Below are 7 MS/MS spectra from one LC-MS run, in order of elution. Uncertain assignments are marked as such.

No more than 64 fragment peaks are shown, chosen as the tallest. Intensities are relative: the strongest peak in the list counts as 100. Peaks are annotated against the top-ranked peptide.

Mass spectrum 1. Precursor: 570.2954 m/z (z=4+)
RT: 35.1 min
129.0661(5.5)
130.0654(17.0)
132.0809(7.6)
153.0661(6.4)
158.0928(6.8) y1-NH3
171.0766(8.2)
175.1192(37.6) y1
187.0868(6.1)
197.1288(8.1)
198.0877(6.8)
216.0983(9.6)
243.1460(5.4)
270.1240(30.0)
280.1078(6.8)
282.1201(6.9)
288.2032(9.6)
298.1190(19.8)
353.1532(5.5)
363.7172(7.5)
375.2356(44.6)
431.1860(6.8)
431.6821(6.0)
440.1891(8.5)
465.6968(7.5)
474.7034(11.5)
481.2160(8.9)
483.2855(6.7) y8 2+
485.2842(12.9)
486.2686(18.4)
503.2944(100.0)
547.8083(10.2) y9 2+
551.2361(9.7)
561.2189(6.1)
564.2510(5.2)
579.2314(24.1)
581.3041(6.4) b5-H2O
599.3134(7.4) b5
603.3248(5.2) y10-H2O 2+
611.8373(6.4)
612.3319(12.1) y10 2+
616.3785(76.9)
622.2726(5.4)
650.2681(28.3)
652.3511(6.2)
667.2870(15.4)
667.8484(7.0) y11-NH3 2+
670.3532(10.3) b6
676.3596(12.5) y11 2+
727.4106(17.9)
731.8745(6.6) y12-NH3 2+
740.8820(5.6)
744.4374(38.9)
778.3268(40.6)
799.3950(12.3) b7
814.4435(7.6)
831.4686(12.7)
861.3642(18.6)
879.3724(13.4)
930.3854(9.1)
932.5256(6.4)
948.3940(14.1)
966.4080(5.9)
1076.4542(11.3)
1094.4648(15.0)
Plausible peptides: {"EIRAEAEQQQ(+0.98)Q(+0.98)ERAHLLAR": 0.50, "EIRAEAEQQ(+0.98)QQ(+0.98)ERAHLLAR": 0.35}
Localization is not certain.

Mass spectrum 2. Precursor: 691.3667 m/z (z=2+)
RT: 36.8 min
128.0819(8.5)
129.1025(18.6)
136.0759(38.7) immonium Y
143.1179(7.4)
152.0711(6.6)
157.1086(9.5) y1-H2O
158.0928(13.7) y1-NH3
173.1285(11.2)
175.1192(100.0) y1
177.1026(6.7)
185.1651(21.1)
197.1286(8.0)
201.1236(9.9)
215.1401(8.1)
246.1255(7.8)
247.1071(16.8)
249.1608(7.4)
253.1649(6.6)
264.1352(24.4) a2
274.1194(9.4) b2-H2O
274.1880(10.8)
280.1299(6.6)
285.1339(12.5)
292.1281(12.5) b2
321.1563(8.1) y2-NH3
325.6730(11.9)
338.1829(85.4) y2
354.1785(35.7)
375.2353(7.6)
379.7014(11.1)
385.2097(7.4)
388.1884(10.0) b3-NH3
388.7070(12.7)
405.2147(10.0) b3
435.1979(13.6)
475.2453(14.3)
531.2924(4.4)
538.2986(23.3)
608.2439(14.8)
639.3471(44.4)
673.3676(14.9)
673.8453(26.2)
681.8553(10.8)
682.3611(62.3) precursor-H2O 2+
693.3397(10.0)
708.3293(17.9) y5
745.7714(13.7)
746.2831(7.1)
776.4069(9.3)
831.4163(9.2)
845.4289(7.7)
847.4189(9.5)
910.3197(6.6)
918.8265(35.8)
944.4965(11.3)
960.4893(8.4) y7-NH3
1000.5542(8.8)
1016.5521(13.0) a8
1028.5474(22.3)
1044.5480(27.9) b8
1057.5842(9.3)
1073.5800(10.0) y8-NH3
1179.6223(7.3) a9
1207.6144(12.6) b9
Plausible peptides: {"QYLLRP(+15.99)QEYR": 0.70}

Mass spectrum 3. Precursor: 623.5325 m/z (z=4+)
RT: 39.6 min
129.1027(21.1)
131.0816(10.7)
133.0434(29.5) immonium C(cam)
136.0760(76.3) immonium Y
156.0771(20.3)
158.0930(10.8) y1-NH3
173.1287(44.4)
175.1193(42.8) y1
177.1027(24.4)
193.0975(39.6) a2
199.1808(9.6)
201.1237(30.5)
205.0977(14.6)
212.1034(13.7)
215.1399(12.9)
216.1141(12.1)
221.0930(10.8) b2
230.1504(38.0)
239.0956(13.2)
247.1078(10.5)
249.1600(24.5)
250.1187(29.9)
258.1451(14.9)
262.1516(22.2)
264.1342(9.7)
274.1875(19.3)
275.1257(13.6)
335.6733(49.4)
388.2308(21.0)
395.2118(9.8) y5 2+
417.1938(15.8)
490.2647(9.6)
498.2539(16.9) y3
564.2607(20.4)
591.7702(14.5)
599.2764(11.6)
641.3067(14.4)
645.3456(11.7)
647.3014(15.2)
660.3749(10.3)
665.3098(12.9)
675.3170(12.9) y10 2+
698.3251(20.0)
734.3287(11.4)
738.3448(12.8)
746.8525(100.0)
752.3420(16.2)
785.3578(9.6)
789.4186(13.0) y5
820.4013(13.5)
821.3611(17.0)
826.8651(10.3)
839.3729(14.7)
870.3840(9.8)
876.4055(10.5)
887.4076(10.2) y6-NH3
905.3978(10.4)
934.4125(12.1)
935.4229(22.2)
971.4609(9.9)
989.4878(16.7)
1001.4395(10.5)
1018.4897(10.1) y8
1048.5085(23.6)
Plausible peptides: {"GYQYILEC(+57.02)DH(+57.02)HGGDYKHWR": 0.15, "GYQYILEC(+57.02)DHH(+57.02)GGDYKHWR": 0.15}
Localization is not certain.

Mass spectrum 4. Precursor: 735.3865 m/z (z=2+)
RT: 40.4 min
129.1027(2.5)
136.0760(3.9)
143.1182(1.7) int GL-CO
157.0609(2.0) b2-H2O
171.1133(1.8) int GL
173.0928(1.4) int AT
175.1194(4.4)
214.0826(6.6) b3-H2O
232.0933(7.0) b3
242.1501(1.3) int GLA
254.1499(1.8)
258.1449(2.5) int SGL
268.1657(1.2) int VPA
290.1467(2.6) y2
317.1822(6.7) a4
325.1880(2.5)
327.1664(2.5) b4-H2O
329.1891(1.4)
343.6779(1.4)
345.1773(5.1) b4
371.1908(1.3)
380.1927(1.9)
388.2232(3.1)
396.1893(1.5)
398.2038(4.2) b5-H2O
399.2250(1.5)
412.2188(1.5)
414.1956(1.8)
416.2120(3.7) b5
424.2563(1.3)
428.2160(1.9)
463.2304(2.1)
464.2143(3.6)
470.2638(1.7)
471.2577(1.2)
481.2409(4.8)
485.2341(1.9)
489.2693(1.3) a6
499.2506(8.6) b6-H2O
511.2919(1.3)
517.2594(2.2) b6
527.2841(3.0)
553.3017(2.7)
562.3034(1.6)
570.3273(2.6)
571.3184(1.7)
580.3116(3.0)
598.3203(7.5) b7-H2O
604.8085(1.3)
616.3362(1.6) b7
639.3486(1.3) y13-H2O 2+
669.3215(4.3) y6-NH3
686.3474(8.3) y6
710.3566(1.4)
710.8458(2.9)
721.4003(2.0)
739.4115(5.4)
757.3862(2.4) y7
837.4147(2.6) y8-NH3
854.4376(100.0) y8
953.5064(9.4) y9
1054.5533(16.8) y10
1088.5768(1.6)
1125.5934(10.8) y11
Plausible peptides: {"SSGLATVPAPGLERD": 0.99}

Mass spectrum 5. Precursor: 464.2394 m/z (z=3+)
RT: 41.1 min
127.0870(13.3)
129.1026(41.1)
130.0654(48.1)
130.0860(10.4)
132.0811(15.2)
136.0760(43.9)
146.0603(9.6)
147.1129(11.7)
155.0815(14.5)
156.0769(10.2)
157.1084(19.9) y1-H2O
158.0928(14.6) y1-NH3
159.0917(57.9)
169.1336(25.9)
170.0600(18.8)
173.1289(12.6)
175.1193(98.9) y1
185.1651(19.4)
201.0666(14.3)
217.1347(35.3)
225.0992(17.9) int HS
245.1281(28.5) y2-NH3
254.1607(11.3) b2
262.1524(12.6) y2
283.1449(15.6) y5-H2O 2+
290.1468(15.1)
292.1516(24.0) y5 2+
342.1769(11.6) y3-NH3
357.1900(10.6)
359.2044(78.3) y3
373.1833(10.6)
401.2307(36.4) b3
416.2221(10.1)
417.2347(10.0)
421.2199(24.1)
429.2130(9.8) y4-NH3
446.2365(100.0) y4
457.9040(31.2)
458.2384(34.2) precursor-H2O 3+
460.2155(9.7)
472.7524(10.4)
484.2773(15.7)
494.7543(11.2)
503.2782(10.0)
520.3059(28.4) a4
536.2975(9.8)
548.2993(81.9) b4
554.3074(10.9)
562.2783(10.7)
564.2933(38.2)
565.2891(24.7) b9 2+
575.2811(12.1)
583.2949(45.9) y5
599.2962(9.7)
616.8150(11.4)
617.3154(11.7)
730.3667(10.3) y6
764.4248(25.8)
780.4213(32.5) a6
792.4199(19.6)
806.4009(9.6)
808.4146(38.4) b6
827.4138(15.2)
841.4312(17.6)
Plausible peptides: {"RPFFP(+15.99)FHSPSR": 0.50}

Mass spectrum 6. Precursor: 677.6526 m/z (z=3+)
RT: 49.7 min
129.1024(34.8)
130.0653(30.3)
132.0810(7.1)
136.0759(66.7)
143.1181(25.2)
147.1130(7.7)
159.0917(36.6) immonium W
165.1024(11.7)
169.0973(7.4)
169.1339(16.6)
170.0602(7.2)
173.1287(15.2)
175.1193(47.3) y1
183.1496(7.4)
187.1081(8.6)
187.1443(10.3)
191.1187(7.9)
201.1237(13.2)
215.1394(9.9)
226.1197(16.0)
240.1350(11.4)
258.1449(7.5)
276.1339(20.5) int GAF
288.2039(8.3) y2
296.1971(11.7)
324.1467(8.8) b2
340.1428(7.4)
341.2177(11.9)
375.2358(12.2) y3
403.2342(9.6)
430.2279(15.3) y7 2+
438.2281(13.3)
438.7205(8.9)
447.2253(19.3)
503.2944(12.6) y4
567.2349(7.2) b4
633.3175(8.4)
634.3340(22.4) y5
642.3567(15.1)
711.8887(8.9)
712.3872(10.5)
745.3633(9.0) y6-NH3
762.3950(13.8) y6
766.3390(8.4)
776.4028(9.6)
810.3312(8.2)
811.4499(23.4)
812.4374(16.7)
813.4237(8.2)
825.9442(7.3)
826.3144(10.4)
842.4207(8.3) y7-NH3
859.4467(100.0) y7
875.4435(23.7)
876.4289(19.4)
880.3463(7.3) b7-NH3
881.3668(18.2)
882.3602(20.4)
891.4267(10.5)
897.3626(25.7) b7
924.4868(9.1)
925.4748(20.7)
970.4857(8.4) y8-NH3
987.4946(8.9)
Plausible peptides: {"HWNEW(+15.99)GAFQPQMQSLR": 0.60}

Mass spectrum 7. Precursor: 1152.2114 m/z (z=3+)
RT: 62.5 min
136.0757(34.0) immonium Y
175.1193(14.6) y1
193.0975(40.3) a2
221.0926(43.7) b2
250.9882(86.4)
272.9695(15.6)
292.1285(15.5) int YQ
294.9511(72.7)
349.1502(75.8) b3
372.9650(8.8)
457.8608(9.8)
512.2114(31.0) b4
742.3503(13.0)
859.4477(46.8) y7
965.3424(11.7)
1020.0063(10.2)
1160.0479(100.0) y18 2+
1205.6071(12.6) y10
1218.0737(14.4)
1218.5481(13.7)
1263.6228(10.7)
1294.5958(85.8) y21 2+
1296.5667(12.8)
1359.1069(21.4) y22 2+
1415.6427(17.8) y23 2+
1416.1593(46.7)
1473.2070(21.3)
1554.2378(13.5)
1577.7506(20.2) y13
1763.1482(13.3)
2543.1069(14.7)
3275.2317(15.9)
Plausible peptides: {"GYQYLLEPGDFRHWN(+0.98)EWGAFQPQMQSLR": 0.35}

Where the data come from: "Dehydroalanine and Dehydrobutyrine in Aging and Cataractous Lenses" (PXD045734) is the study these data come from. Organism(s): Homo sapiens. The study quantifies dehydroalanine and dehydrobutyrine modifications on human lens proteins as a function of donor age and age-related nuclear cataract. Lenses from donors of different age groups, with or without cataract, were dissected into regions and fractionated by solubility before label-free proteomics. Protease: trypsin. The peptide ions were fragmented by HCD; the mass spectrometer was Q Exactive.